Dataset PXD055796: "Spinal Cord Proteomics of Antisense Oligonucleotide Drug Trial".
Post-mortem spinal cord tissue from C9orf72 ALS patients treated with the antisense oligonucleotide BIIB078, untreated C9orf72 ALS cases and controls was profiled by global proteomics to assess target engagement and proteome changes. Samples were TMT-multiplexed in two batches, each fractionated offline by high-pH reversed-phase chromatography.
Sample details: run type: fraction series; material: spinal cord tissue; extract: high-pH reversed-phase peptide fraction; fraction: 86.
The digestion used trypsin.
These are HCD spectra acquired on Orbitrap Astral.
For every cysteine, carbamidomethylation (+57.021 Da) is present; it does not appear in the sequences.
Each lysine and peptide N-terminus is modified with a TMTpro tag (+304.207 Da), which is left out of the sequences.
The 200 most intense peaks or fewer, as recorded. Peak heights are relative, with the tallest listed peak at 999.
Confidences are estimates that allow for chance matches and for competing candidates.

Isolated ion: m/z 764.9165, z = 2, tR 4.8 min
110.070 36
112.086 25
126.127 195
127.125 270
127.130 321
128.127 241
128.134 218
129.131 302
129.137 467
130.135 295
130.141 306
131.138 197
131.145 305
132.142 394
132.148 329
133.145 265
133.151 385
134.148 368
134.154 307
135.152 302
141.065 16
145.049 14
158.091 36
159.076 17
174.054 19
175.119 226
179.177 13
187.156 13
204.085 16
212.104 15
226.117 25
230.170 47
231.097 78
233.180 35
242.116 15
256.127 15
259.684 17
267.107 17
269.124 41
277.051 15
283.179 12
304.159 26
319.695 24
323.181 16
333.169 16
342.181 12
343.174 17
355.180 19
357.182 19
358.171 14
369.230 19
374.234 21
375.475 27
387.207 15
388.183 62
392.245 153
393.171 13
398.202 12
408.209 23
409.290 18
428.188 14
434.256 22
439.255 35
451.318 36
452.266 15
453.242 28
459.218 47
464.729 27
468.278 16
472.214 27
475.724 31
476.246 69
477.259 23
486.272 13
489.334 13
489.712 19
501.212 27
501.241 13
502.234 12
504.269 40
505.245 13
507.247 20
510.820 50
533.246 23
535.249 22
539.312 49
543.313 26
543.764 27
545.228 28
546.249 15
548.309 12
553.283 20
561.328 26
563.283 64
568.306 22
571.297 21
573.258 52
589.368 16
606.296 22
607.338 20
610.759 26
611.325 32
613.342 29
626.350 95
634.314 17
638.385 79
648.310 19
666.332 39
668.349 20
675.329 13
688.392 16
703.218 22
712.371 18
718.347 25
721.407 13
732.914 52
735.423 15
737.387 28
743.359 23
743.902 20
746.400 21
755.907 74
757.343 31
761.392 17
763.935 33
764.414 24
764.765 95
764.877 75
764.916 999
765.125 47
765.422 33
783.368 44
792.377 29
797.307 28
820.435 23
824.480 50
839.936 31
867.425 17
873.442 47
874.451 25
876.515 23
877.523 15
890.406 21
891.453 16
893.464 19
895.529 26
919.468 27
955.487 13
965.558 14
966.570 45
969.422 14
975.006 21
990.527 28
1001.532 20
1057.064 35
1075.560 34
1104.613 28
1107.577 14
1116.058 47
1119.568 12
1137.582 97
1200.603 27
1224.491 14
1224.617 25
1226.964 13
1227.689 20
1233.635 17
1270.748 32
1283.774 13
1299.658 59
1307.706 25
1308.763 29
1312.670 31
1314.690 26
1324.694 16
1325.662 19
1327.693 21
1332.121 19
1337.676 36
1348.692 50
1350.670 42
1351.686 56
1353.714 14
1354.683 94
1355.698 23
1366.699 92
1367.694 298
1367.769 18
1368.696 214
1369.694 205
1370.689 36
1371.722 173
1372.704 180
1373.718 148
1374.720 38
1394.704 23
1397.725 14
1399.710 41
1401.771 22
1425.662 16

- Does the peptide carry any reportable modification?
  None to report.

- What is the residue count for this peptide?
  Residues: 12.

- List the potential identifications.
  SFVVSAASATER (very strong)

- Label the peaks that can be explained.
  764.916 [p^2] | 129.137 [reporter ion] | 132.142 [reporter ion] | 133.151 [reporter ion] | 134.148 [reporter ion] | 132.148 [reporter ion] | 127.130 [reporter ion] | 134.154 [reporter ion] | 130.141 [reporter ion] | 131.145 [reporter ion] | 135.152 [reporter ion] | 129.131 [reporter ion] | 130.135 [reporter ion] | 127.125 [reporter ion] | 133.145 [reporter ion] | 128.127 [reporter ion] | 175.119 [y(1)] | 128.134 [reporter ion] | 131.138 [reporter ion] | 126.127 [reporter ion] | 392.245 [b(1)] | 1137.582 [y(11)] | 638.385 [b(3)] | 755.907 [p-18^2] | 476.246 [y(4)] | 563.283 [y(5)] | 388.183 [y(3)-17] | 824.480 [b(5)] | 539.312 [b(2)] | 459.218 [y(4)-17] | 873.442 [y(9)-18] | 966.570 [b(7)] | 158.091 [y(1)-17] | 765.422 [p^2 13C] | 792.377 [y(8)] | 990.527 [y(10)] | 895.529 [b(6)] | 304.159 [y(2)] | 112.086 [immonium R-17] | 874.451 [y(9)-18 13C] | 634.314 [y(6)] | 891.453 [y(9)] | 546.249 [y(5)-17] | 1119.568 [y(11)-18]

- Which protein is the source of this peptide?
  Pleckstrin homology domain-containing family F member 1 (PLEKHF1, Q96S99), residues 108 to 119.

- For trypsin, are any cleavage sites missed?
  The peptide contains none.

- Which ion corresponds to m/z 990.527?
  What appears at m/z 990.527 is y(10), namely the last 10 residues (VVSAASATER), charge 1+.

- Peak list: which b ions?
  b1, b2, b3, b5, b6 and b7.